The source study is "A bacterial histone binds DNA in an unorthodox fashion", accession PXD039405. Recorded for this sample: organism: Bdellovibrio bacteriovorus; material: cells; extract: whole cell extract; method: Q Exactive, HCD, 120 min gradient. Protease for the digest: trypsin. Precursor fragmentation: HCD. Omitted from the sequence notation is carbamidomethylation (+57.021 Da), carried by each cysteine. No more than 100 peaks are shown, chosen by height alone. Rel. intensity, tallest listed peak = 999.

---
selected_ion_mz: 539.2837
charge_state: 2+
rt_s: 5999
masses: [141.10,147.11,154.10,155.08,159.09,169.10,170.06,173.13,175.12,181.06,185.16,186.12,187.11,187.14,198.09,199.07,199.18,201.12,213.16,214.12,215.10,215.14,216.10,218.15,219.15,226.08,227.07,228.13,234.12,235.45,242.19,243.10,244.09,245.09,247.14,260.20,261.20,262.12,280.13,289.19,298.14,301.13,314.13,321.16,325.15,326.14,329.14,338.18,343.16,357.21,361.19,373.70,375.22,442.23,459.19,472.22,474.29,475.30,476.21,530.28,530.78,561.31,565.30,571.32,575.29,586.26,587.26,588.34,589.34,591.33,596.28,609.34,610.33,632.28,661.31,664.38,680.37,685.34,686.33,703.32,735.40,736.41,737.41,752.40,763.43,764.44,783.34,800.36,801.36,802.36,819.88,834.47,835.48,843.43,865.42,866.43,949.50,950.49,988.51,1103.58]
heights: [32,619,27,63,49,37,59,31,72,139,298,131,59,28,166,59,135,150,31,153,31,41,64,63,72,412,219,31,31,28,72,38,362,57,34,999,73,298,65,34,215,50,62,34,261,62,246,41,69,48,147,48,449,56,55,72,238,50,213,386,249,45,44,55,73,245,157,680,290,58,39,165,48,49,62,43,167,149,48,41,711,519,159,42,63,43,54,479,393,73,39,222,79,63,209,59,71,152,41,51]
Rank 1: QDVFNVDLK
How sure: near certain
Next best: -
Elemental formula: C48H76N12O16
Matched intensity: 73%
Backbone bonds with an ion: 8 of 8
Protein's organism: Bdellovibrio bacteriovorus
Measured neutral mass: 1076.553 Da
Assigned peaks: 260.20: y2; 735.40: y6; 588.34: y5; 147.11: y1; 736.41: y6 isotope; 800.36: b7-H2O; 375.22: y3; 226.08: b2-H2O; 801.36: b7-H2O isotope; 530.28: precursor-H2O^2+; 244.09: b2; 262.12: int FN; 589.34: y5 isotope; 325.15: b3-H2O; 530.78: precursor-H2O^2+ isotope; 329.14: int NVD; 586.26: b5-H2O; 474.29: y4; 834.47: y7; 227.07: b2-NH3; 476.21: int DVFN; 737.41: y6 2nd isotope; 587.26: b5-H2O isotope; 214.12: int NV; 685.34: b6-H2O; 361.19: int VFN; 186.12: int NV-CO; 835.48: y7 isotope; 802.36: b7-H2O 2nd isotope; 261.20: y2 isotope; 219.15: int VF-CO; 472.22: b4-H2O; 242.19: y2-H2O; 949.50: y8; 343.16: b3; 216.10: a2; 326.14: b3-NH3; 187.11: int DV-CO; 245.09: b2 isotope; 442.23: int NVDL; 475.30: y4 isotope; 357.21: y3-H2O; 247.14: int VF; 215.10: int DV; 234.12: int FN-CO